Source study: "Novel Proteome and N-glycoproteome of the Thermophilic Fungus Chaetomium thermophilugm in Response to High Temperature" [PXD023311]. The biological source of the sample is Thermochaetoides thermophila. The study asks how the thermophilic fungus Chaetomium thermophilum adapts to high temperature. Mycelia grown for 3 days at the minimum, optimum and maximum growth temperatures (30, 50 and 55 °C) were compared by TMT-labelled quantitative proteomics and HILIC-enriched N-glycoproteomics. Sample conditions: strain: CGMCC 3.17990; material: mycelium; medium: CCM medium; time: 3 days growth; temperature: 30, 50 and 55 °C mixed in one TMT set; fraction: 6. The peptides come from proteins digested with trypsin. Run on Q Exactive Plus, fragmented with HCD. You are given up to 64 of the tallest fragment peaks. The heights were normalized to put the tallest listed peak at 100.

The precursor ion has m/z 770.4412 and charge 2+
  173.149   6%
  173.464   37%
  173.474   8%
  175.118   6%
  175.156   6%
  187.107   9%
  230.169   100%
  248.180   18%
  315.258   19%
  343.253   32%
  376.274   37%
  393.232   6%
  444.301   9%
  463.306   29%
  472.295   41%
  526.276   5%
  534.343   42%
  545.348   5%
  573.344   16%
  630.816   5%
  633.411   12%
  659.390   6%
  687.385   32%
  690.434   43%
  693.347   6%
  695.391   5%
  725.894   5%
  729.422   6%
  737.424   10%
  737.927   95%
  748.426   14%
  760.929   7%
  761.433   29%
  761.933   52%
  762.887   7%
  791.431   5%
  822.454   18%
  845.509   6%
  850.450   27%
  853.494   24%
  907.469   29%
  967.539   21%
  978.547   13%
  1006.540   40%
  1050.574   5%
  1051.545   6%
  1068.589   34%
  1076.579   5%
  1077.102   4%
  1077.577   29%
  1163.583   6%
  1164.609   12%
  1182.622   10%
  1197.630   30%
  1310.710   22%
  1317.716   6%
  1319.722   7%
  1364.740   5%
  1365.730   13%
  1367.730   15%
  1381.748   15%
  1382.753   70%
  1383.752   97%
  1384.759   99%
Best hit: (+229.16)-LETNYGVASK(+229.16) (very strong)
Error: -2.0 ppm
Share of listed intensity explained: 55%
Bond coverage: 9 of 9
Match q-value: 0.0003
Neutral mass: 1538.868 Da
Matched peaks: [(376.274, "y1"), (463.306, "y2"), (534.343, "y3"), (633.411, "y4"), (690.434, "y5"), (853.494, "y6"), (967.539, "y7"), (1068.589, "y8"), (1197.630, "y9"), (343.253, "b1"), (472.295, "b2"), (573.344, "b3"), (687.385, "b4"), (850.450, "b5"), (907.469, "b6"), (1006.540, "b7"), (1077.577, "b8"), (1164.609, "b9"), (1050.574, "y8-H2O"), (315.258, "a1"), (444.301, "a2"), (545.348, "a3"), (659.390, "a4"), (822.454, "a5"), (978.547, "a7"), (761.433, "precursor-H2O++"), (761.933, "precursor-NH3++"), (230.169, "cleaved tag")]